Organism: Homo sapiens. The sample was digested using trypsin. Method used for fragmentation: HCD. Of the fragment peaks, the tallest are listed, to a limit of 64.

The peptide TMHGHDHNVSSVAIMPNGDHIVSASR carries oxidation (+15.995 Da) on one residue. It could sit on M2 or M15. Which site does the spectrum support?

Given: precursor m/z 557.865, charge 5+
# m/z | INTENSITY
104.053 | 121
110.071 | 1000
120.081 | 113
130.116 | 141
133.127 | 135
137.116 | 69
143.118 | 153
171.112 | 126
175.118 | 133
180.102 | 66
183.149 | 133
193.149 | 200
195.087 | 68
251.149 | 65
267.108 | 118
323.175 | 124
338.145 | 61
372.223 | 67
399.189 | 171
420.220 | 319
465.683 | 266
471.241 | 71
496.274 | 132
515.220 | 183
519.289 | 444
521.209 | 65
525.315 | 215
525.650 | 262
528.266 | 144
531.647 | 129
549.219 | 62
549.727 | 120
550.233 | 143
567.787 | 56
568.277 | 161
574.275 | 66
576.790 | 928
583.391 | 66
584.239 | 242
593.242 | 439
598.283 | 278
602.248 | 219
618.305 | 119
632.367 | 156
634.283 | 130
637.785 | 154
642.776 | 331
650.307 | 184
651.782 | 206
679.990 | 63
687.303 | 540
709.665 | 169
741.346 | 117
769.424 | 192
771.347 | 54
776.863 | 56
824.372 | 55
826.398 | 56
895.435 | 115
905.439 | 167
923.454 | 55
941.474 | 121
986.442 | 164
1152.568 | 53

Result: site M15, TMHGHDHNVSSVAIM(+15.99)PNGDHIVSASR. Checked against b_8^2 at 465.683, b_11^2 at 602.248 and b_13^2 at 687.303: M15 fits, no fit for M2.

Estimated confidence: very strong, 99%
Fragment ions: 175.118 is y_1, 420.220 is y_4, 519.289 is y_5, 632.367 is y_6, 769.424 is y_7, 941.474 is y_9, 471.241 is y_9^2, 528.266 is y_10^2, 1152.568 is y_11, 576.790 is y_11^2, 650.307 is y_12^2, 741.346 is y_21^3, 465.683 is b_8^2, 515.220 is b_9^2, 602.248 is b_11^2, 651.782 is b_12^2, 687.303 is b_13^2, 923.454 is y_9-H2O, 567.787 is y_11-H2O^2, 568.277 is y_11-NH3^2, 618.305 is y_12-CH4SO^2, 549.727 is b_10-H2O^2, 593.242 is b_11-H2O^2, 642.776 is b_12-H2O^2, 143.118 is internal-VA-CO, 171.112 is internal-VA, 195.087 is internal-HG, 251.149 is internal-HI, 521.209 is internal-PNGDH, 104.053 is imm M, 110.071 is imm H, 550.233 is b_10-H2O^2+i